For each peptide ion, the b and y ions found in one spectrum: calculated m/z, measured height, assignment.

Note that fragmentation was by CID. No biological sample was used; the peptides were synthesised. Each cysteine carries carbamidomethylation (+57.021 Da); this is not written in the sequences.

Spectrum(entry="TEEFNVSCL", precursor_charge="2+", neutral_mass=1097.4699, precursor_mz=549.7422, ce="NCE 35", ms2={231.0975: (1.4, "b2"), 292.1326: (7.3, "y2"), 360.1401: (4.9, "b3"), 379.1646: (95.3, "y3"), 478.2330: (17.3, "y4"), 507.2086: (9.8, "b4"), 592.2759: (7.7, "y5"), 621.2515: (12.7, "b5"), 720.3199: (100.0, "b6"), 739.3444: (5.1, "y6"), 807.3519: (6.0, "b7"), 868.3869: (2.2, "y7"), 967.3826: (18.5, "b8")})

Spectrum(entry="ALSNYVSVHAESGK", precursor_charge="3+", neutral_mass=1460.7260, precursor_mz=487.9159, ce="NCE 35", ms2={147.1128: (0.2, "y1"), 185.1284: (7.4, "b2"), 204.1343: (0.1, "y2"), 246.1266: (0.1, "y5^2"), 272.1605: (0.9, "b3"), 291.1663: (0.6, "y3"), 314.6561: (1.5, "y6^2"), 364.1903: (0.6, "y7^2"), 386.2034: (0.4, "b4"), 407.7063: (5.9, "y8^2"), 420.2089: (0.1, "y4"), 457.2405: (10.6, "y9^2"), 486.2509: (0.1, "b9^2"), 491.2460: (0.4, "y5"), 538.7722: (5.4, "y10^2"), 549.2667: (1.3, "b5"), 586.2908: (0.1, "b11^2"), 595.7936: (7.3, "y11^2"), 628.3049: (0.7, "y6"), 629.8068: (0.2, "b12^2"), 639.3097: (100.0, "y12^2"), 648.3351: (0.9, "b6"), 658.3175: (0.5, "b13^2"), 695.8517: (1.5, "y13^2"), 727.3734: (0.1, "y7"), 814.4053: (0.7, "y8"), 834.4356: (0.1, "b8"), 913.4738: (0.4, "y9"), 1076.5371: (0.1, "y10")})

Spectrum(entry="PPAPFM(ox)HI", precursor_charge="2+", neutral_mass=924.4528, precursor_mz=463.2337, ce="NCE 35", ms2={132.1019: (0.6, "y1"), 195.1128: (5.8, "b2"), 266.1499: (10.3, "b3"), 269.1608: (13.5, "y2"), 282.1360: (0.4, "y4^2"), 330.6623: (9.8, "y5^2"), 363.2027: (0.8, "b4"), 366.1809: (25.7, "y6^2"), 397.6863: (100.0, "b7^2"), 414.7073: (85.2, "y7^2"), 416.1962: (2.6, "y3"), 510.2711: (3.6, "b5"), 563.2646: (1.6, "y4"), 657.3065: (25.9, "b6"), 660.3174: (29.2, "y5"), 731.3545: (15.6, "y6"), 794.3654: (26.3, "b7"), 828.4073: (18.6, "y7")})

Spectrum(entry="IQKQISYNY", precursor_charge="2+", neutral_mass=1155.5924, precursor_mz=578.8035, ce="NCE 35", ms2={182.0812: (3.3, "y1"), 242.1499: (33.3, "b2"), 296.1241: (39.7, "y2"), 349.7134: (0.1, "b6^2"), 370.2449: (11.8, "b3"), 458.2322: (8.1, "y7^2"), 459.1874: (16.5, "y3"), 488.2665: (35.8, "b8^2"), 498.3035: (15.9, "b4"), 522.2615: (11.6, "y8^2"), 546.2195: (57.5, "y4"), 611.3875: (79.7, "b5"), 659.3035: (9.3, "y5"), 698.4196: (21.2, "b6"), 787.3621: (14.4, "y6"), 861.4828: (33.3, "b7"), 915.4570: (100.0, "y7"), 975.5258: (6.4, "b8"), 1043.5156: (5.9, "y8")})

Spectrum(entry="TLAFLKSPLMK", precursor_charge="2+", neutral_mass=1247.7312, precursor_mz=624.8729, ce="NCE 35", ms2={215.1390: (14.3, "b2"), 278.1533: (7.4, "y2"), 286.1761: (17.0, "b3"), 288.1647: (0.6, "y5^2"), 352.2122: (0.8, "y6^2"), 381.2314: (1.0, "b7^2"), 391.2374: (1.8, "y3"), 408.7542: (3.8, "y7^2"), 429.7578: (2.4, "b8^2"), 433.2445: (11.2, "b4"), 482.2884: (29.5, "y8^2"), 486.2999: (0.8, "b9^2"), 488.2901: (17.0, "y4"), 517.8070: (100.0, "y9^2"), 546.3286: (11.0, "b5"), 574.3490: (10.1, "y10^2"), 575.3221: (48.7, "y5"), 674.4236: (3.5, "b6"), 703.4171: (51.8, "y6"), 761.4556: (9.9, "b7"), 816.5012: (44.4, "y7"), 858.5084: (1.0, "b8"), 963.5696: (26.3, "y8"), 971.5924: (12.1, "b9"), 1034.6067: (32.1, "y9"), 1102.6329: (12.2, "b10"), 1147.6908: (0.3, "y10")})

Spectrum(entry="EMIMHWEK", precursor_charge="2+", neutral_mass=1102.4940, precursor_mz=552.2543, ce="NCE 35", ms2={261.0904: (31.2, "b2"), 276.1554: (7.0, "y2"), 365.6707: (13.1, "y5^2"), 374.1744: (19.5, "b3"), 414.6802: (4.1, "b6^2"), 422.2127: (42.5, "y6^2"), 462.2347: (56.9, "y3"), 487.7330: (50.4, "y7^2"), 505.2149: (5.3, "b4"), 599.2936: (79.3, "y4"), 642.2738: (19.8, "b5"), 730.3341: (100.0, "y5"), 828.3531: (10.4, "b6"), 843.4182: (87.7, "y6"), 957.3957: (31.0, "b7"), 974.4587: (1.7, "y7")})

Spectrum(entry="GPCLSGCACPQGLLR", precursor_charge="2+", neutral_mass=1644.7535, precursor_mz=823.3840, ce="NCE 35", ms2={288.2030: (7.5, "y2"), 315.1122: (12.3, "b3"), 401.2871: (5.2, "y3"), 422.2289: (1.3, "y7^2"), 428.1962: (8.6, "b4"), 458.3085: (16.1, "y4"), 515.2283: (9.5, "b5"), 572.2497: (2.8, "b6"), 586.3671: (4.7, "y5"), 609.7896: (2.5, "y11^2"), 666.3315: (5.0, "y12^2"), 683.4199: (100.0, "y6"), 732.2803: (8.8, "b7"), 746.3469: (6.2, "y13^2"), 794.8733: (15.7, "y14^2"), 803.3174: (17.5, "b8"), 843.4506: (50.0, "y7"), 914.4877: (33.5, "y8"), 963.3481: (38.2, "b9"), 1060.4009: (1.7, "b10"), 1074.5183: (21.8, "y9"), 1131.5398: (59.9, "y10"), 1188.4595: (9.8, "b11"), 1218.5718: (55.5, "y11"), 1245.4810: (2.5, "b12"), 1331.6559: (13.9, "y12"), 1358.5649: (14.1, "b13"), 1471.6490: (16.9, "b14"), 1491.6865: (2.9, "y13")})

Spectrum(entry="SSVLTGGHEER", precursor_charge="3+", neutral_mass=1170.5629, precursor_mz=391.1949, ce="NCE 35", ms2={175.0713: (13.3, "b2"), 175.1190: (13.3, "y1"), 217.1057: (0.6, "y3^2"), 274.1397: (6.0, "b3"), 304.1616: (1.9, "y2"), 314.1459: (3.1, "y5^2"), 342.6566: (11.3, "y6^2"), 370.1903: (5.7, "b8^2"), 387.2238: (0.2, "b4"), 393.1805: (0.1, "y7^2"), 433.2041: (2.0, "y3"), 434.7116: (0.4, "b9^2"), 449.7225: (76.0, "y8^2"), 488.2715: (1.3, "b5"), 499.2329: (100.0, "b10^2"), 499.2567: (100.0, "y9^2"), 542.7727: (7.2, "y10^2"), 545.2930: (0.4, "b6"), 570.2631: (0.5, "y4"), 602.3144: (0.1, "b7"), 627.2845: (0.5, "y5"), 684.3060: (0.4, "y6"), 785.3536: (0.3, "y7")})